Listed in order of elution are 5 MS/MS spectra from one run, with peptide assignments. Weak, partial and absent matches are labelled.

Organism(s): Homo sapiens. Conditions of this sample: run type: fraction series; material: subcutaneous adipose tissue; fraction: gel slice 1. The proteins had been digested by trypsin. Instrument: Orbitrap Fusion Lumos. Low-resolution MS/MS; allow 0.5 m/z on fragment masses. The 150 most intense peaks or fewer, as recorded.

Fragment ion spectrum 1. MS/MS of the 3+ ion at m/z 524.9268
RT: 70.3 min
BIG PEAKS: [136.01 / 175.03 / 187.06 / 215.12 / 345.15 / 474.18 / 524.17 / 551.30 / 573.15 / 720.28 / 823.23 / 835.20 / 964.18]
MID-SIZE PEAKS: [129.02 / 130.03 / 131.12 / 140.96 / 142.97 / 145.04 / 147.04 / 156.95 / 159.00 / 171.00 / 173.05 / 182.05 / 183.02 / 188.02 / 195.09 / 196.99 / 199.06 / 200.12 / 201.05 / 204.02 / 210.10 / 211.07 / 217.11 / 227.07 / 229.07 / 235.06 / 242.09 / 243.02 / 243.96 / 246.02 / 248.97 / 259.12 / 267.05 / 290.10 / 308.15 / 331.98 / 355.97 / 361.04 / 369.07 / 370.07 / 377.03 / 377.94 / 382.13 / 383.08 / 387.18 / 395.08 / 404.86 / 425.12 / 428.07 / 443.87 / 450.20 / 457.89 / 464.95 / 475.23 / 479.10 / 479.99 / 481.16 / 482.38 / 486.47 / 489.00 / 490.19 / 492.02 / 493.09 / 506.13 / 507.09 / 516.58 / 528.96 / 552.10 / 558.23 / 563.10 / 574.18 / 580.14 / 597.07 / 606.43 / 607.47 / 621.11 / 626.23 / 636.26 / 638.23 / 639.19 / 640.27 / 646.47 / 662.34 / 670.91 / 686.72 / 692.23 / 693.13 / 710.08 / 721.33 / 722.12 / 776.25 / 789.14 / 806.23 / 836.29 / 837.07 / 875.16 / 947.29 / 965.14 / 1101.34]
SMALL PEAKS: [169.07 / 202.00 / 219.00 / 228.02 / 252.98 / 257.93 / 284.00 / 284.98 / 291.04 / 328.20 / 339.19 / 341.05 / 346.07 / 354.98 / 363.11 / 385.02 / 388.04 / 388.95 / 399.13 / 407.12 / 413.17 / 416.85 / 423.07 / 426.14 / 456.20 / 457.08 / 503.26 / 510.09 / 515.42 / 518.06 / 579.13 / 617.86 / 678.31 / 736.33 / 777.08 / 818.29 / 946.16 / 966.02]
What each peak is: 175.03 y1 +R; 246.02 y2 +A; 345.15 y3 +V; 474.18 y4 +E; 573.15 y5 +V; 720.28 y6 +F; 1101.34 y9 +HEN[Deamidated]; 551.30 y9^2; 215.12 b2 +TL; 229.07 y2-NH3; 196.99 b2-H2O; 187.06 a2; 835.20 y7 or b7-H2O; 475.23 y4 13C; 574.18 y5 13C; 721.33 y6 13C
Best hit: TLEQHEN[Deamidated]FVEVAR (high)
Modifications: deamidation on N7; Calculated mass: 1571.7580 Da; Intensity explained: 28%; Species: Homo sapiens

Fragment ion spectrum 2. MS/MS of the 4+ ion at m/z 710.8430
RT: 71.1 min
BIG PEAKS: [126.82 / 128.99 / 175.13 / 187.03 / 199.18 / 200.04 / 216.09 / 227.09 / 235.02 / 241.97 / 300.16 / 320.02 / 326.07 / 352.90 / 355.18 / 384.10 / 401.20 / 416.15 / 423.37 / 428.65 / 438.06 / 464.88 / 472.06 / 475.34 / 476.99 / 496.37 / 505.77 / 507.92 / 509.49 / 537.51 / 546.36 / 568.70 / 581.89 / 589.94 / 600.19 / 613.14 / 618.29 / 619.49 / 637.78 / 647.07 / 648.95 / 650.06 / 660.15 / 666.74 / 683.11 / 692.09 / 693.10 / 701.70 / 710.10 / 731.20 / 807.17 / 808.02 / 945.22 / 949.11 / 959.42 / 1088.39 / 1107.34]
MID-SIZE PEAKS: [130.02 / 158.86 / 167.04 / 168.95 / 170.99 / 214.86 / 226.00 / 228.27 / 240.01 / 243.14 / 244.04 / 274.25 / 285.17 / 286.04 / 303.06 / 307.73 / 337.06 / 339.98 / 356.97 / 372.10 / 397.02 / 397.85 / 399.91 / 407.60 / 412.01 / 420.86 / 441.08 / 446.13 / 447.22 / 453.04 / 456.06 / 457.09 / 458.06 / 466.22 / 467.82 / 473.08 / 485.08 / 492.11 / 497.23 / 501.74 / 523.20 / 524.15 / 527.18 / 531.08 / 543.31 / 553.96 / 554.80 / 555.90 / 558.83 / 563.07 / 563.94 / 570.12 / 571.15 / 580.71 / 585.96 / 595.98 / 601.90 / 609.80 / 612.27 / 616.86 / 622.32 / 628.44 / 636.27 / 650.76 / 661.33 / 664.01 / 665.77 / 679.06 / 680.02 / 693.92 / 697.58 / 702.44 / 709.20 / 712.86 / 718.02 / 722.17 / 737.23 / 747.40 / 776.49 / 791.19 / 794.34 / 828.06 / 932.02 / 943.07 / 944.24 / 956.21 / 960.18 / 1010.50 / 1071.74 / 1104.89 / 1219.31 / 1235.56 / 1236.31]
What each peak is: 175.13 y1 +R; 303.06 y2 +Q; 416.15 y3 +L; 531.08 y4 +D; 660.15 y5 +E; 731.20 y6 +A; 959.42 y8 +NN; 1088.39 y9 +E; 1235.56 y10 +F; 543.31 b5; 661.33 y5 13C
Best hit: QKGTQLHEAN[Deamidated]QQLQFENNAEDLQR (low); alternatively QKGTQ[Deamidated]LHEANQQLQFENNAEDLQR (very low); alternatively Q[Deamidated]KGTQLHEANQQLQFENNAEDLQR (very low); alternatively QKGTQLHEANQQ[Deamidated]LQFENNAEDLQR (very low)
Too few site-determining ions to place the modification firmly.
Species: Homo sapiens

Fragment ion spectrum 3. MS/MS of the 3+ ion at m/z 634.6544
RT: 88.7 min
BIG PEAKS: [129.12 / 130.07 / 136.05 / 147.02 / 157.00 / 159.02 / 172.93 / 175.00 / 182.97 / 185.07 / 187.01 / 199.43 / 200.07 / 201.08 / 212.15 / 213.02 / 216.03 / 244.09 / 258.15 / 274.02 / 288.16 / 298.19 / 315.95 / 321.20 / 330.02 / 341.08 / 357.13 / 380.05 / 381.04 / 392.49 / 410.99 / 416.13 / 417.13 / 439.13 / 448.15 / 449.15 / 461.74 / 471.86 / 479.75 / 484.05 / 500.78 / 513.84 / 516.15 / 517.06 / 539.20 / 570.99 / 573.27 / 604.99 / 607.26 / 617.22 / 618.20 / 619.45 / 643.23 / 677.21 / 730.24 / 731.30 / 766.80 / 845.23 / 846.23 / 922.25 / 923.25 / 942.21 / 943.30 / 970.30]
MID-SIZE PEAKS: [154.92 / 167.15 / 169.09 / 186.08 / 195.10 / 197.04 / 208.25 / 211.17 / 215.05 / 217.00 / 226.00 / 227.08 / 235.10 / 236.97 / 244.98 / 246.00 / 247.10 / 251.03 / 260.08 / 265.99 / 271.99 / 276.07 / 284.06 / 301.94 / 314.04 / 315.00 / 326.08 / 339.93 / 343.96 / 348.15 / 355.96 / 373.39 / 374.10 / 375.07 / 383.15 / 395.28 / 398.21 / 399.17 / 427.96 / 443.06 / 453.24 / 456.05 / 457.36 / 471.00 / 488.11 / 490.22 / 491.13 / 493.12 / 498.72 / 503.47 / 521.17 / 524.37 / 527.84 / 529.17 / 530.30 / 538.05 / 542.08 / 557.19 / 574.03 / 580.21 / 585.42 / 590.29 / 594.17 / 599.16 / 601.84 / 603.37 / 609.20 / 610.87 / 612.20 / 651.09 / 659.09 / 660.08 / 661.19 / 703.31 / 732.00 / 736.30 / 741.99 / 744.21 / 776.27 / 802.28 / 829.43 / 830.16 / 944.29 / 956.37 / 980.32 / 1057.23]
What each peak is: 175.00 y1 +R; 288.16 y2 +I; 417.13 y3 +E; 516.15 y4 +V; 617.22 y5 +T; 730.24 y6 +I; 845.23 y7 +D; 942.21 y8 +P; 471.86 y8^2; 802.28 b7; 1057.23 b10 +GTP; 529.17 b10^2; 643.23 b12^2 +DI; 216.03 a2; 244.09 b2 or b4^2; 618.20 y5 13C; 731.30 y6 13C; 846.23 y7 13C; 943.30 y8 13C
Best hit: KDENSIN[Deamidated]GTPDITVEIR (moderate); alternatively KDEN[Deamidated]SINGTPDITVEIR (very low)
Too few site-determining ions to place the modification firmly.
Species: Homo sapiens

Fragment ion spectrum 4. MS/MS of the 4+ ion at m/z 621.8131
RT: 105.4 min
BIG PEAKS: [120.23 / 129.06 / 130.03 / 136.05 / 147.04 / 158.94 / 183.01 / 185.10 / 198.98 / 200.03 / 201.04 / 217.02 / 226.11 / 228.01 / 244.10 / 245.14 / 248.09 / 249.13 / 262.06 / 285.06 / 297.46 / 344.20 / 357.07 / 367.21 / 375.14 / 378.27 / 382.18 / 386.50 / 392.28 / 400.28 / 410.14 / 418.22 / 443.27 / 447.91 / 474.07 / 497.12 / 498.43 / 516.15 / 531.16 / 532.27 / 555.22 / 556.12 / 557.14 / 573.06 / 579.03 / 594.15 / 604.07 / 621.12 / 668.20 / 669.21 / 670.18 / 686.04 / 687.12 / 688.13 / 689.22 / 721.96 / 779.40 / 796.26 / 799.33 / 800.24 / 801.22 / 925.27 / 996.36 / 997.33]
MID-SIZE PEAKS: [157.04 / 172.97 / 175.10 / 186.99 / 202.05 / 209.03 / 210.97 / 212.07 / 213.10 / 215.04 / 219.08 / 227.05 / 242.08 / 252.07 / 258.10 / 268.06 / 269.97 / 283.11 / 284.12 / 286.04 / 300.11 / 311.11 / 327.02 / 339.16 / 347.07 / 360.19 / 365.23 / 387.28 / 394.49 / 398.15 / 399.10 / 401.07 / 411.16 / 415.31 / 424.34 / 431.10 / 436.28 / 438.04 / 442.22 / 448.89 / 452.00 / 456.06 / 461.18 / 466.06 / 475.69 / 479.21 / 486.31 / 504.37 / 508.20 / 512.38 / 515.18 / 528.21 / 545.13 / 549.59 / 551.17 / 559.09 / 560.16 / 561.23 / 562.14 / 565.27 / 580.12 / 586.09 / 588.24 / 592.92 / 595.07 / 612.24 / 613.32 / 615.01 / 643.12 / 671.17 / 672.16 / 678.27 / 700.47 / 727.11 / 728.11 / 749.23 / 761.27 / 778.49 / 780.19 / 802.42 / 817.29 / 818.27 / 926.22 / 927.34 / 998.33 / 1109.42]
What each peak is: 147.04 y1 +K; 248.09 y2 +T; 418.22 y4 +GL; 531.16 y5 +L; 668.20 y6 +H; 796.26 y7 +Q; 925.27 y8 +E; 996.36 y9 +A; 1109.42 y10 +L; 721.96 y13^2 +AFN[Deamidated]; 410.14 b4; 573.06 b5 +Y; 687.12 b6 +N; 344.20 b6^2; 800.24 b7 +L; 129.06 y1-H2O; 136.05 imm(Y); 801.22 b7 13C; 926.22 y8 13C; 997.33 y9 13C
Best hit: SNAHYNLQNAFN[Deamidated]LAEQHLGLTK (low); alternatively SNAHYNLQN[Deamidated]AFNLAEQHLGLTK (very low); alternatively SNAHYNLQ[Deamidated]NAFNLAEQHLGLTK (very low); alternatively SNAHYN[Deamidated]LQNAFNLAEQHLGLTK (very low)
Too few site-determining ions to place the modification firmly.
Species: Homo sapiens

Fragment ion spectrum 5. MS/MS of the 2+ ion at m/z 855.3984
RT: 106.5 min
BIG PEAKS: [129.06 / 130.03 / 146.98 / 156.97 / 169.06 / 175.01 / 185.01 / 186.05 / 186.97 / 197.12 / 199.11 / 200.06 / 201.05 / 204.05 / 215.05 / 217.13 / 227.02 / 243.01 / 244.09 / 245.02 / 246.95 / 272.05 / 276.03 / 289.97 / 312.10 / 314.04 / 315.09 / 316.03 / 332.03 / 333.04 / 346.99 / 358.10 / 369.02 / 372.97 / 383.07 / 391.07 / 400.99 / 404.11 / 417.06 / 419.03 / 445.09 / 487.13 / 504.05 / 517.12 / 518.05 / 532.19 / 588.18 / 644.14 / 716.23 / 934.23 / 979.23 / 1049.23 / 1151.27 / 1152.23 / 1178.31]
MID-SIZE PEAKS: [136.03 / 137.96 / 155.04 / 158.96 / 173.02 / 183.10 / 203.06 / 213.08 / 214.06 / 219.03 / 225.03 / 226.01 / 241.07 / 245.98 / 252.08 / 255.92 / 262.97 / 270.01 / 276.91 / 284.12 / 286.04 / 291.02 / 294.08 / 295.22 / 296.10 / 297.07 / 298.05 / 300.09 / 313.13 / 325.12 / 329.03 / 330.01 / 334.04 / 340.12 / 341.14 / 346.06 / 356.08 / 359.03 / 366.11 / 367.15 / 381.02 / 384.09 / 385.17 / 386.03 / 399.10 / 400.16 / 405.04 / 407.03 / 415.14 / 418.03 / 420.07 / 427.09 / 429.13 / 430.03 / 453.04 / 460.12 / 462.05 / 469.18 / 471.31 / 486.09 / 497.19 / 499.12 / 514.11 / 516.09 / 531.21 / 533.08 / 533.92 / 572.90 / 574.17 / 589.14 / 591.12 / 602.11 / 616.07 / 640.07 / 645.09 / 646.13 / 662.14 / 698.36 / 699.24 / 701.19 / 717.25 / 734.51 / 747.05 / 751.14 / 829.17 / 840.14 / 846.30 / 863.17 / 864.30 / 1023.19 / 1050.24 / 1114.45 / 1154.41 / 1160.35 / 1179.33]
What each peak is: 204.05 y2 +GK; 333.04 y3 +E; 404.11 y4 +A; 517.12 y5 +L; 588.18 y6 +A; 716.23 y7 +Q; 1049.23 y10 +N[Deamidated]AF; 1178.31 y11 +E; 175.01 b2 +SS; 289.97 b3 +D; 419.03 b4 +E; 532.19 b5 +I; 129.06 y1-H2O; 186.05 y2-H2O; 499.12 y5-H2O; 699.24 y7-NH3; 156.97 b2-H2O; 272.05 b3-H2O; 400.99 b4-H2O; 514.11 b5-H2O; 829.17 b8-H2O; 391.07 a4; 146.98 y1 or a2; 405.04 y4 13C; 420.07 b4 13C; 518.05 y5 13C; 589.14 y6 13C; 1050.24 y10 13C; 1179.33 y11 13C
Best hit: SSDEIEN[Deamidated]AFQALAEGK (moderate); alternatively SSDEIENAFQ[Deamidated]ALAEGK (very low)
Too few site-determining ions to place the modification firmly.
Species: Homo sapiens